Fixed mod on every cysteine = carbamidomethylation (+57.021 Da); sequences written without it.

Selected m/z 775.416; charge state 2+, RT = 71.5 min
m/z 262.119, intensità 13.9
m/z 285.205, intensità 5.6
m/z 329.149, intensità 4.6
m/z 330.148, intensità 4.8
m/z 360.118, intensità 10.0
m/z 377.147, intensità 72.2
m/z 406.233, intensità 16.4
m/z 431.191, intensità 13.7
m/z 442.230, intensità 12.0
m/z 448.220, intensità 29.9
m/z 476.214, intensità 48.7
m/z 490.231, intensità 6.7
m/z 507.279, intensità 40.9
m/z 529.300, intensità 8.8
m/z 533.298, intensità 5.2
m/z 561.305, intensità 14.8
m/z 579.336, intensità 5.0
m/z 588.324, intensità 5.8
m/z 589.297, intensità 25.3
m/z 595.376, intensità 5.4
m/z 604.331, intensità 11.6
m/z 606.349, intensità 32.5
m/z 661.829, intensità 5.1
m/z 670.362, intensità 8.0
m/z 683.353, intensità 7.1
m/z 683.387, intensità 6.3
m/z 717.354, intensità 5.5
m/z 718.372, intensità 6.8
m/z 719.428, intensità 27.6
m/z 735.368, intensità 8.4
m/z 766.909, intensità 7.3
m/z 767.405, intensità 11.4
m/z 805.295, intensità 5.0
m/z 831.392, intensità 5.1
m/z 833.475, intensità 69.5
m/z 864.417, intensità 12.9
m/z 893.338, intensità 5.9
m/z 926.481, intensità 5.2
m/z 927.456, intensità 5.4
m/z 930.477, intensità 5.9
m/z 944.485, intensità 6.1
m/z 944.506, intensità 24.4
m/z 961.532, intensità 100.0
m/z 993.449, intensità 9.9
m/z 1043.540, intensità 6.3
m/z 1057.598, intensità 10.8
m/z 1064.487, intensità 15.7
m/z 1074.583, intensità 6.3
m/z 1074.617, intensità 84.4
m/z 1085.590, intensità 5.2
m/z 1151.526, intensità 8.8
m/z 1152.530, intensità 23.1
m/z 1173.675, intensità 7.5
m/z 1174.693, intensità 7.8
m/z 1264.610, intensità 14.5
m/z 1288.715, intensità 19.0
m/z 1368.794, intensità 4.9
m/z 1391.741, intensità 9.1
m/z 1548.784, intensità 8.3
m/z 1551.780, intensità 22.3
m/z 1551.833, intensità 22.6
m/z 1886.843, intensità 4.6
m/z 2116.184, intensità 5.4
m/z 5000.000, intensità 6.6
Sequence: FNDVIQNIVTSATK
Reliability: 0.99
Calculated mass: 1548.8148 Da
Matched intensity: 70%
Bond coverage: 9 of 13
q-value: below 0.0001
Order not fixed by the main ion series: F1-N2, S11-K14
Peak annotations: y4 at 406.23; y5 at 507.28; y6 at 606.35; y7 at 719.43; y8 at 833.48; y9 at 961.53; y10 at 1074.62; y11 at 1173.68; y12 at 1288.72; b2 at 262.12; b3 at 377.15; b4 at 476.21; b5 at 589.30; b6 at 717.35; b7 at 831.39; b8 at 944.49; b9 at 1043.54; y9-NH3 at 944.51; y10-NH3 at 1057.60; y10-NH3^2+ at 529.30; b3-NH3 at 360.12; b8-H2O at 926.48; b8-NH3 at 927.46; a4 at 448.22; a5 at 561.31; p-NH3^2+ at 766.91; internal NDV at 329.15; internal NDVI at 442.23; p-NH3^2+ isotope at 767.41

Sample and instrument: Sample: Adineta vaga. Digestion: trypsin. Run on timsTOF Pro.